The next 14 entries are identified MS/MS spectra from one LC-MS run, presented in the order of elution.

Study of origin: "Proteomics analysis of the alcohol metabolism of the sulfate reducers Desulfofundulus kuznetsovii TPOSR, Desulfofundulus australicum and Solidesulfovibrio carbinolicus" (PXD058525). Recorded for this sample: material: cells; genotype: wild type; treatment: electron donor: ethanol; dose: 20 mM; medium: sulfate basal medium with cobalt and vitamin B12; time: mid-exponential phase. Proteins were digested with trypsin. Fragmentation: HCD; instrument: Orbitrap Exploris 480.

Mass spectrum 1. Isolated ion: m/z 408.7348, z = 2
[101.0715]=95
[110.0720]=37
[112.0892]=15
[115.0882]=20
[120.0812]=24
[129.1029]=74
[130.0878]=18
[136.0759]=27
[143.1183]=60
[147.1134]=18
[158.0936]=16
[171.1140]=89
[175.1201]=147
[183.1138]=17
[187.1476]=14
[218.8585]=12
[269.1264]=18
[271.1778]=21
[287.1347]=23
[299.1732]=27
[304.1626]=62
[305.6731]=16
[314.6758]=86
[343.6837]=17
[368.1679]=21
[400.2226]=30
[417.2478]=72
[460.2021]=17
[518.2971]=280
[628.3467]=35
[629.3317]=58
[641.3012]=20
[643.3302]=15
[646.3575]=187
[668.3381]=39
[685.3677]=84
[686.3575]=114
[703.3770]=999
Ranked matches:
- IGQTLER: confident
Peak assignments:
m/z 101.07: imm Q
m/z 112.09: imm R-NH3
m/z 143.12: a(2)
m/z 158.09: y(1)-NH3
m/z 171.11: b(2)
m/z 175.12: y(1)
m/z 271.18: a(3)
m/z 287.13: y(2)-NH3
m/z 299.17: b(3)
m/z 304.16: y(2)
m/z 314.68: y(5)-H2O²⁺
m/z 343.68: y(6)-NH3²⁺
m/z 400.22: b(4)
m/z 417.25: y(3)
m/z 518.30: y(4)
m/z 628.35: y(5)-H2O
m/z 629.33: y(5)-NH3
m/z 646.36: y(5)
m/z 685.37: y(6)-H2O
m/z 686.36: y(6)-NH3
m/z 703.38: y(6)

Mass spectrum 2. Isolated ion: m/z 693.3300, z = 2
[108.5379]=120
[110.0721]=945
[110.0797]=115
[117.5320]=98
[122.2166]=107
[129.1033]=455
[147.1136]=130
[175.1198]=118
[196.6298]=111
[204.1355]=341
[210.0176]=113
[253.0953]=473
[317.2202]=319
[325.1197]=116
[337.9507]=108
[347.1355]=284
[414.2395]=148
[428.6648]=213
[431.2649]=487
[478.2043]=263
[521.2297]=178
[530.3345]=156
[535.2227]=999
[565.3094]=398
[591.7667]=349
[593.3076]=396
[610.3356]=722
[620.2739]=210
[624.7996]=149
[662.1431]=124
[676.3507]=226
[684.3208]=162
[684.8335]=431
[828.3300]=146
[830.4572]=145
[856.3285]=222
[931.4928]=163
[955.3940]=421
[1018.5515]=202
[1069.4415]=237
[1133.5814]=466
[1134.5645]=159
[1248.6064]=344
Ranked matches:
- HDDSTHYVNLGK: confident
Peak assignments:
m/z 110.07: imm H
m/z 129.10: y(1)-H2O
m/z 147.11: y(1)
m/z 204.14: y(2)
m/z 253.10: b(2)
m/z 317.22: y(3)
m/z 347.14: b(6)²⁺
m/z 414.24: y(4)-NH3
m/z 428.66: b(7)²⁺
m/z 431.26: y(4)
m/z 478.20: b(8)²⁺
m/z 530.33: y(5)
m/z 535.22: b(9)²⁺
m/z 591.77: b(10)²⁺
m/z 620.27: b(11)²⁺
m/z 624.80: y(11)²⁺
m/z 684.32: p-H2O²⁺
m/z 828.33: a(7)
m/z 830.46: y(7)
m/z 856.33: b(7)
m/z 955.39: b(8)
m/z 1069.44: b(9)
m/z 1248.61: y(11)

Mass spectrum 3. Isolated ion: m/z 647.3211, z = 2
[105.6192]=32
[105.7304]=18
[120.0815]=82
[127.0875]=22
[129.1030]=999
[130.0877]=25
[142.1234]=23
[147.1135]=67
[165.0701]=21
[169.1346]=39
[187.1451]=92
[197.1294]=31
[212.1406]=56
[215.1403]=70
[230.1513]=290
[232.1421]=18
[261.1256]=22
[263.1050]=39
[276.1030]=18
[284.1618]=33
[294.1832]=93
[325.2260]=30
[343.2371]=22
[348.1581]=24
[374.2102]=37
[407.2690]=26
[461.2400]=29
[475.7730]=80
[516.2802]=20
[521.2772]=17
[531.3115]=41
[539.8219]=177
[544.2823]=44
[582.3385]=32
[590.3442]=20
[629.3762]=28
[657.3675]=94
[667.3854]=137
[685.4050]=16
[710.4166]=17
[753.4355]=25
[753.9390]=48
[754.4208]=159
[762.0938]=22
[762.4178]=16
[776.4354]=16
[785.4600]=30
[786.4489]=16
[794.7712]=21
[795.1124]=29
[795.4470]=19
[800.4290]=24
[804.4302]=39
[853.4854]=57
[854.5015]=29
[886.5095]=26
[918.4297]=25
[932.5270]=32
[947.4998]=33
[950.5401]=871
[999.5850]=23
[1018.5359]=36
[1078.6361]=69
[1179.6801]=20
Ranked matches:
- M[Oxidation]QAFDTAQLPR: fairly confident
Peak assignments:
m/z 120.08: imm F
m/z 276.10: b(2)
m/z 685.41: y(6)
m/z 800.43: y(7)
m/z 947.50: y(8)
m/z 1018.54: y(9)
Another precursor seems to contribute: ITKPVSPYIFK, 2+, precursor 646.89. Ions: y(1) 147.11, b(2) 215.14, y(2) 294.18, b(3) 343.24, y(3) 407.27, y(5) 667.39, y(6) 754.42, y(7) 853.49, b(8) 886.51, y(8) 950.54, y(9) 1078.64, y(10) 1179.68

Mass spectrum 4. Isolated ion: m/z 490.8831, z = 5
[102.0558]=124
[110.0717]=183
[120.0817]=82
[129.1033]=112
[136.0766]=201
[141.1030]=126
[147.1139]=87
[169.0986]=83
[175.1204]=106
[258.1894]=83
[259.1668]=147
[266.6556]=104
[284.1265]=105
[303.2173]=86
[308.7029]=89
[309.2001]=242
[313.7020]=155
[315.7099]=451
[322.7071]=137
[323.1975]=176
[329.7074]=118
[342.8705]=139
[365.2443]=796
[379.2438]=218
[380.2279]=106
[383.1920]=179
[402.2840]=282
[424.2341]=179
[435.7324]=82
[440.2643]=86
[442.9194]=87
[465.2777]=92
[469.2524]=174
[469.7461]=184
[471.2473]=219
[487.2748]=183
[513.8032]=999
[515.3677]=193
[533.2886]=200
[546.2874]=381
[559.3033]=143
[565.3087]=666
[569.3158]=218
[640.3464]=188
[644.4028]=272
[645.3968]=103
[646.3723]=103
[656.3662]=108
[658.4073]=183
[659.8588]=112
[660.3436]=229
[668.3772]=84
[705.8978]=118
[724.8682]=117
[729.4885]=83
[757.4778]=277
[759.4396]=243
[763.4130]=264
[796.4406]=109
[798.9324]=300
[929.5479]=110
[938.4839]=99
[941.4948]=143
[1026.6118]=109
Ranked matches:
- RKPYLVPADVYRPAAIDQLHK: fairly confident
Peak assignments:
m/z 110.07: imm H
m/z 129.10: y(1)-H2O
m/z 136.08: imm Y
m/z 147.11: y(1)
m/z 284.13: int(PAD)
m/z 329.71: b(5)²⁺
m/z 379.24: b(6)²⁺
m/z 380.23: y(3)-NH3
m/z 383.19: int(VPAD)
m/z 487.27: p-H2O⁵⁺
m/z 565.31: y(15)³⁺
m/z 640.35: y(5)
m/z 656.37: y(11)²⁺
m/z 658.41: b(5)
m/z 705.90: y(12)²⁺
m/z 757.48: b(6)
m/z 763.41: y(13)²⁺
m/z 798.93: y(14)²⁺

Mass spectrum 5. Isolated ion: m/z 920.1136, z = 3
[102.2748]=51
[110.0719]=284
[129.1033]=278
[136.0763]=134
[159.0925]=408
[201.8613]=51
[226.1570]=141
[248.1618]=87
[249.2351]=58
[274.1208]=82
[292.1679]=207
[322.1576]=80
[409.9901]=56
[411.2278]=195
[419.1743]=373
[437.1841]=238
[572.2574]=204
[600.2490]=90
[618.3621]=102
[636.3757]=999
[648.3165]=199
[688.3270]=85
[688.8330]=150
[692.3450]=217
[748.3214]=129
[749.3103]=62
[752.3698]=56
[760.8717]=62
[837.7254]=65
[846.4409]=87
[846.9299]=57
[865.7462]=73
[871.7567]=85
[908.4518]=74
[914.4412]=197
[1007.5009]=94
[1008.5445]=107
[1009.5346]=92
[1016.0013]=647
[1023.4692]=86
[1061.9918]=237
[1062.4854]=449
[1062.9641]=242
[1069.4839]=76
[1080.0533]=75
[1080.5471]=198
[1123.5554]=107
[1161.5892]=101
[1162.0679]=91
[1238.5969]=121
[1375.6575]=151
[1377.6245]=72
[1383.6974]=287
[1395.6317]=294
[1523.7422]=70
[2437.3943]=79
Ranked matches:
- YSWYKPGADGLHPYDGVTDPKYTK: fairly confident
Peak assignments:
m/z 110.07: imm H
m/z 129.10: y(1)-H2O
m/z 136.08: imm Y
m/z 159.09: imm W
m/z 226.16: int(KP)
m/z 248.16: y(2)
m/z 274.12: int(SW)
m/z 292.17: int(YK)
m/z 411.23: y(3)
m/z 419.17: b(3)-H2O
m/z 437.18: b(3)
m/z 572.26: a(4)
m/z 600.25: b(4)
m/z 618.36: y(5)-H2O
m/z 636.38: y(5)
m/z 688.33: b(12)²⁺
m/z 692.35: y(12)²⁺
m/z 752.37: y(13)-NH3²⁺
m/z 760.87: y(13)²⁺
m/z 914.44: p-NH3³⁺
m/z 1007.50: y(19)-NH3²⁺
m/z 1008.54: y(9)
m/z 1016.00: y(19)²⁺
m/z 1061.99: b(19)²⁺
m/z 1062.49: b(19)²⁺ 13C
m/z 1080.05: y(20)²⁺
m/z 1123.56: y(10)
m/z 1161.59: y(21)²⁺
m/z 1238.60: b(11)
m/z 1375.66: b(12)
m/z 1383.70: y(12)

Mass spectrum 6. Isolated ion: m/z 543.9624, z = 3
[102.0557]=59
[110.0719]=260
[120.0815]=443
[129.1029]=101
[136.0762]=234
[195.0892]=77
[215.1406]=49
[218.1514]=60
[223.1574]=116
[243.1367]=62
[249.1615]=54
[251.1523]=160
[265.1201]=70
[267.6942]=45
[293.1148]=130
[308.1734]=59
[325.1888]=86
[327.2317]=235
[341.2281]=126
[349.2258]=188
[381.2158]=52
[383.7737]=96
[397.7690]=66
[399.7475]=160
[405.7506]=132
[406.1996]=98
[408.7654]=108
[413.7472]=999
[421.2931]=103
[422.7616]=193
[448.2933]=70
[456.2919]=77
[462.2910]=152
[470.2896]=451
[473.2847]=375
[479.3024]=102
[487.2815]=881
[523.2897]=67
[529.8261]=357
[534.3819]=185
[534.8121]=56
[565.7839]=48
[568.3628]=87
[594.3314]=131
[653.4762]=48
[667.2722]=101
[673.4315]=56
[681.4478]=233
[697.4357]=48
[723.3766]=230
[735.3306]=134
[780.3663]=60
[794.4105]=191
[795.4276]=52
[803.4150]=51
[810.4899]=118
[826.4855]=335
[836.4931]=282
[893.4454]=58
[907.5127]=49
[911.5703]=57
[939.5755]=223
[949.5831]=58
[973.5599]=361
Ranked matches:
- TAHQTLAALEAAAYAK: fairly confident
Peak assignments:
m/z 102.06: imm E
m/z 110.07: imm H
m/z 129.10: y(1)-H2O
m/z 136.08: imm Y
m/z 218.15: y(2)
m/z 381.22: y(3)
m/z 523.29: y(5)
m/z 594.33: y(6)
m/z 723.38: b(7)
m/z 794.41: b(8)
m/z 907.51: b(9)

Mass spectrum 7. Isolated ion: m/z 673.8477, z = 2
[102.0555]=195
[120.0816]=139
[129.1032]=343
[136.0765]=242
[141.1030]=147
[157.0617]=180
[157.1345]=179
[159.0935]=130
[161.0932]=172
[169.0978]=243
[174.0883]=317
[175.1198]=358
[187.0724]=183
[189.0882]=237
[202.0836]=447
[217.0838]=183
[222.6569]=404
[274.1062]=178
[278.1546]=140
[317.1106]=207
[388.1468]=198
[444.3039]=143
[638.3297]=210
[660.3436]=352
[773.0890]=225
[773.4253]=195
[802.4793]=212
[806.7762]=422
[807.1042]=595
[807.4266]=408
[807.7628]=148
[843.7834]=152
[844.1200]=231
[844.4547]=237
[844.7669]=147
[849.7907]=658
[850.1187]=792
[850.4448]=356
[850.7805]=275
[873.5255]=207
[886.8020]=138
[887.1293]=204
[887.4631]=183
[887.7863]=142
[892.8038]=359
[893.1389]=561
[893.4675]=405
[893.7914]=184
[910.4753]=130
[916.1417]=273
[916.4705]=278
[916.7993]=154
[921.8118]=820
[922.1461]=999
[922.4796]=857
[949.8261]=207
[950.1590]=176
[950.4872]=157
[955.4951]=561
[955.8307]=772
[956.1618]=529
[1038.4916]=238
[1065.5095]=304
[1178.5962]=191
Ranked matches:
- APLGNSFPVADMK: fairly confident
Peak assignments:
m/z 120.08: imm F
m/z 129.10: y(1)-H2O
m/z 141.10: a(2)
m/z 169.10: b(2)
m/z 278.15: y(2)
m/z 638.33: y(12)²⁺
m/z 660.34: y(6)
m/z 1065.51: y(10)
m/z 1178.60: y(11)

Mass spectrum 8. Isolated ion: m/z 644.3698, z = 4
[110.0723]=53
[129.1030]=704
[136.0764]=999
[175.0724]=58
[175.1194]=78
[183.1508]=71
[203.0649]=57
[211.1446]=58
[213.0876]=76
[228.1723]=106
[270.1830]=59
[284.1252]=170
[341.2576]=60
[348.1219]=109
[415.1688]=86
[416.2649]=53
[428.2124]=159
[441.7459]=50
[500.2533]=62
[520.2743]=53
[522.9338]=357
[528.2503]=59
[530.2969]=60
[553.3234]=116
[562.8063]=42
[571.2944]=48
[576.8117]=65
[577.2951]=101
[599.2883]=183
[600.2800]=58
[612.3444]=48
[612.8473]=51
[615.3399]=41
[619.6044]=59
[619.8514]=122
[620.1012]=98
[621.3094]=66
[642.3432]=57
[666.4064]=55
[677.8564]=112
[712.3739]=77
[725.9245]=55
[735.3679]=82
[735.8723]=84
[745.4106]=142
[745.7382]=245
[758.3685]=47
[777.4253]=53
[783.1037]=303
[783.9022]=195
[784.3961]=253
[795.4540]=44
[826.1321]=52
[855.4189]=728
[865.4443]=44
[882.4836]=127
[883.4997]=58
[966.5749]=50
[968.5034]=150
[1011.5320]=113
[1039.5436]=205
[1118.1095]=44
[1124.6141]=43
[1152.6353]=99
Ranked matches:
- VKLSATARPVAVQELESELHQLR: fairly confident
Peak assignments:
m/z 110.07: imm H
m/z 175.12: y(1)
m/z 211.14: b(2)-NH3
m/z 228.17: b(2)
m/z 341.26: b(3)
m/z 416.26: y(3)
m/z 441.75: y(7)²⁺
m/z 553.32: y(4)
m/z 562.81: y(9)²⁺
m/z 619.60: y(22)⁴⁺
m/z 619.85: y(22)⁴⁺ 13C
m/z 620.10: y(22)⁴⁺ 13C2
m/z 666.41: y(5)
m/z 725.92: b(14)²⁺
m/z 745.41: y(20)³⁺
m/z 745.74: y(20)³⁺ 13C
m/z 783.10: y(21)³⁺
m/z 795.45: y(6)
m/z 882.48: y(7)
m/z 1011.53: y(8)
m/z 1124.61: y(9)
Another precursor seems to contribute: DSYPDAMLALPHSEMVR, 3+, precursor 644.64. Ions: y(5) 621.31, y(6) 758.37, y(7) 855.42, y(8) 968.50, y(9) 1039.54, y(10) 1152.64

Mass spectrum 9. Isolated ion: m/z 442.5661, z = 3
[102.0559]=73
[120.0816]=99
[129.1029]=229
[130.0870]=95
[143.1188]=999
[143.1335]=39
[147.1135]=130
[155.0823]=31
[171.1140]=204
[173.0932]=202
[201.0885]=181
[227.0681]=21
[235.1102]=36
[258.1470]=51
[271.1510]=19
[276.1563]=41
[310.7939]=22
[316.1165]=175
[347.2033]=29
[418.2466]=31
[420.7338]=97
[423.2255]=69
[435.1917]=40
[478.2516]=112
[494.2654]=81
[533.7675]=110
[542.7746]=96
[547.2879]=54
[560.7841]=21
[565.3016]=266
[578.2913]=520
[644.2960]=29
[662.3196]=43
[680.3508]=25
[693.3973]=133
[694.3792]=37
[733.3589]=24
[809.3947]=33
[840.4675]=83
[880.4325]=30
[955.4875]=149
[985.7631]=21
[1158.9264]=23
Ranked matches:
- GLAEDFKAAFEK: confident
Peak assignments:
m/z 102.06: imm E
m/z 120.08: imm F
m/z 129.10: y(1)-H2O
m/z 130.09: y(1)-NH3
m/z 143.12: a(2)
m/z 147.11: y(1)
m/z 171.11: b(2)
m/z 173.09: int(AE-CO)
m/z 201.09: int(AE)
m/z 258.15: y(2)-H2O
m/z 276.16: y(2)
m/z 316.12: int(AED)
m/z 347.20: y(6)²⁺
m/z 418.25: int(FKAA)
m/z 420.73: y(7)²⁺
m/z 423.23: y(3)
m/z 478.25: y(8)²⁺
m/z 494.27: y(4)
m/z 533.77: y(9)-H2O²⁺
m/z 542.77: y(9)²⁺
m/z 547.29: y(5)-H2O
m/z 565.30: y(5)
m/z 578.29: y(10)²⁺
m/z 693.40: y(6)
m/z 840.47: y(7)
m/z 955.49: y(8)

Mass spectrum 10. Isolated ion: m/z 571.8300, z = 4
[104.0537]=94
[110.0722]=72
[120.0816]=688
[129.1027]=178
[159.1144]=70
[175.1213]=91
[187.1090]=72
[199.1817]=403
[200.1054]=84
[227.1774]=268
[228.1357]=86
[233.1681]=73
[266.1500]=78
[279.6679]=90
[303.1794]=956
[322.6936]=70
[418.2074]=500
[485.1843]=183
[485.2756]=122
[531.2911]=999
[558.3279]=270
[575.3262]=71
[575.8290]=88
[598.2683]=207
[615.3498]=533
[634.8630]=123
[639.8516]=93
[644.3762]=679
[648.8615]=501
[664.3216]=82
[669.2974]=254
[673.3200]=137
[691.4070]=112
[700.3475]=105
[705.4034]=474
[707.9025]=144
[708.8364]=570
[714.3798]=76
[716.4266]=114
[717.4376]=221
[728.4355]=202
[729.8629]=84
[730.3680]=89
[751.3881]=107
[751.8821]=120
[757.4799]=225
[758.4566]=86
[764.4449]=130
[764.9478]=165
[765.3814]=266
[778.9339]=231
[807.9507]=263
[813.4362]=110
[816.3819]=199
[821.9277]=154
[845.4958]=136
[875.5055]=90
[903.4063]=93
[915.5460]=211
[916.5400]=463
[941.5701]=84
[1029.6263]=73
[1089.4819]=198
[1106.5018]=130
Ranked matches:
- AGLKDPGRPIGSFIFLGPTGVGK: fairly confident
Peak assignments:
m/z 120.08: imm F
m/z 129.10: y(1)-H2O
m/z 187.11: y(2)-NH3
m/z 279.67: y(6)²⁺
m/z 485.28: b(5)
m/z 558.33: y(6)
m/z 575.33: b(12)²⁺
m/z 575.83: b(12)²⁺ 13C
m/z 615.35: y(7)
m/z 639.85: b(13)-H2O²⁺
m/z 648.86: b(13)²⁺
m/z 705.40: b(14)²⁺
m/z 728.44: y(8)
m/z 778.93: b(15)²⁺
m/z 875.51: y(9)
Another precursor seems to contribute: MTDHIAFSADKQALLLLDQR, 4+, precursor 572.31. Ions: y(1) 175.12, y(2) 303.18, y(3) 418.21, b(4) 485.18, y(4) 531.29, b(5) 598.27, y(5) 644.38, b(7) 816.38, b(8) 903.41, b(10) 1089.48

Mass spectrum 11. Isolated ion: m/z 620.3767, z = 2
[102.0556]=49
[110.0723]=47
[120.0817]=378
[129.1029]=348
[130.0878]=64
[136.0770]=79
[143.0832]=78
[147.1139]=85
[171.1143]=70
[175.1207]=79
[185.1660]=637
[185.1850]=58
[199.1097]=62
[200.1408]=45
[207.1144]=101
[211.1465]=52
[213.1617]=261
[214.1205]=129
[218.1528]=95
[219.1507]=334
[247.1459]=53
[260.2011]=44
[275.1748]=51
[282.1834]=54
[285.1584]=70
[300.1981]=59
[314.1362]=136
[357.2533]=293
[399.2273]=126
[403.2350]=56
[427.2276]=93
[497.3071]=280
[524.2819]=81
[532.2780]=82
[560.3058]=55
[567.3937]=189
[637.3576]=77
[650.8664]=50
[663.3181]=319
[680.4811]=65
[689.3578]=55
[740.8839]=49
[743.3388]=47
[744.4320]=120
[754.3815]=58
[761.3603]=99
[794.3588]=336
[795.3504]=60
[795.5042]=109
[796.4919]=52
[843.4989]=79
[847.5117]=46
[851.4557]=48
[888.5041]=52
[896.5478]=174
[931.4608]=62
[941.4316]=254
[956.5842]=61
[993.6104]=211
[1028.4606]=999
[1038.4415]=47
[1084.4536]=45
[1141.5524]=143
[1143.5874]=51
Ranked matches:
- FVPTDIPIPLK: confident
Peak assignments:
m/z 120.08: imm F
m/z 129.10: y(1)-H2O
m/z 130.09: y(1)-NH3
m/z 147.11: y(1)
m/z 219.15: a(2)
m/z 247.15: b(2)
m/z 260.20: y(2)
m/z 314.14: int(PTD)
m/z 357.25: y(3)
m/z 497.31: y(9)²⁺
m/z 567.39: y(5)
m/z 637.36: int(PTDIPI)
m/z 680.48: y(6)
m/z 795.50: y(7)
m/z 896.55: y(8)
m/z 993.61: y(9)
Another precursor seems to contribute: VLSFMMEVER, 2+, precursor 620.81. Ions: y(1) 175.12, b(2) 213.16, y(3) 403.24, y(4) 532.28, y(5) 663.32, y(6) 794.36, y(7) 941.43, y(8) 1028.46, y(9) 1141.55

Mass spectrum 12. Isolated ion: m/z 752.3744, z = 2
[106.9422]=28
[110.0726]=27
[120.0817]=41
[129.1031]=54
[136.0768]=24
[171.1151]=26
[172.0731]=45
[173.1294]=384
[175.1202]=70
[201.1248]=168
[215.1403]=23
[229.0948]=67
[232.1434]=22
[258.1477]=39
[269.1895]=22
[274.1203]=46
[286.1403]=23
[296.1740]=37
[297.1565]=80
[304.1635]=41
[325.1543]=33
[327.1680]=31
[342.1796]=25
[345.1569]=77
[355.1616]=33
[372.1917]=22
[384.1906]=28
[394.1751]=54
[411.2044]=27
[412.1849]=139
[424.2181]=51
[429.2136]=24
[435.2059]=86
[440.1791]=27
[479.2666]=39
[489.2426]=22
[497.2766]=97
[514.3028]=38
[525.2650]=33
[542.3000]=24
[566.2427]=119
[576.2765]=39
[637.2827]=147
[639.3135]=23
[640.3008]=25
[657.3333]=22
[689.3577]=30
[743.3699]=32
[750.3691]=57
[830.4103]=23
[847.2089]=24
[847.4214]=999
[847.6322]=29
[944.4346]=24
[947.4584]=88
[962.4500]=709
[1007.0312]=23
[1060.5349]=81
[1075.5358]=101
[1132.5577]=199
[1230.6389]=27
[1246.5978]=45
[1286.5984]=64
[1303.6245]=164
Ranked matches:
- SLGNGIDPLAMMER: confident
Peak assignments:
m/z 171.12: int(LG)
m/z 172.07: int(GN)
m/z 173.13: a(2)
m/z 175.12: y(1)
m/z 201.12: b(2)
m/z 229.09: int(GNG)
m/z 258.15: b(3)
m/z 286.14: int(GID)
m/z 304.16: y(2)
m/z 342.18: int(LGNG)
m/z 355.16: b(4)-NH3
m/z 372.19: b(4)
m/z 411.20: b(5)-H2O
m/z 412.18: b(5)-NH3
m/z 424.22: y(7)²⁺
m/z 429.21: b(5)
m/z 435.21: y(3)
m/z 514.30: a(6)
m/z 525.27: b(6)-NH3
m/z 542.30: b(6)
m/z 566.24: y(4)
m/z 637.28: y(5)
m/z 639.31: b(7)-H2O
m/z 640.30: b(7)-NH3
m/z 657.33: b(7)
m/z 743.37: p-H2O²⁺
m/z 750.37: y(6)
m/z 847.42: y(7)
m/z 944.43: y(8)-H2O
m/z 962.45: y(8)
m/z 1075.54: y(9)
m/z 1132.56: y(10)
m/z 1246.60: y(11)
m/z 1286.60: y(12)-NH3
m/z 1303.62: y(12)

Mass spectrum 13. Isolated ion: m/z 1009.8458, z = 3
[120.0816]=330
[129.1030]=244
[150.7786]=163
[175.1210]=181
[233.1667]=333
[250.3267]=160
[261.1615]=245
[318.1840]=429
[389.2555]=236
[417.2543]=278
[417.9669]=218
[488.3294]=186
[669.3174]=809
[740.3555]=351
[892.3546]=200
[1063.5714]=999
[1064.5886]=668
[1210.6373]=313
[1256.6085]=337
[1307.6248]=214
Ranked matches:
- FIGVVGVGGPNTSMNNAAMFPLLAPMEHR: fairly confident
Peak assignments:
m/z 120.08: imm F
m/z 175.12: y(1)
m/z 233.17: a(2)
m/z 261.16: b(2)
m/z 318.18: b(3)
m/z 389.26: a(4)
m/z 417.25: b(4)
m/z 669.32: y(5)
m/z 740.36: y(6)
m/z 1063.57: y(9)
m/z 1210.64: y(10)
m/z 1256.61: y(24)²⁺

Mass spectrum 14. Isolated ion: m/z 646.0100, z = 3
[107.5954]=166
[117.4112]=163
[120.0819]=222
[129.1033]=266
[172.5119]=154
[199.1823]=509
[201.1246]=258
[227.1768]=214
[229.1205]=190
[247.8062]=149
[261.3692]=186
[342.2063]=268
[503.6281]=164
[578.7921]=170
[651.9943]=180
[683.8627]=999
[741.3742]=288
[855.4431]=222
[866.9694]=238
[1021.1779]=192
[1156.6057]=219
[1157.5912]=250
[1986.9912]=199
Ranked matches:
- LLDLDPLGYLHGSTFFK: fairly confident
Peak assignments:
m/z 120.08: imm F
m/z 129.10: y(1)-H2O
m/z 199.18: a(2)
m/z 201.12: int(LD-CO)
m/z 227.18: b(2)
m/z 229.12: int(LD)
m/z 342.21: b(3)
m/z 578.79: y(10)²⁺
m/z 683.86: y(12)²⁺
m/z 741.37: y(13)²⁺
m/z 855.44: y(15)²⁺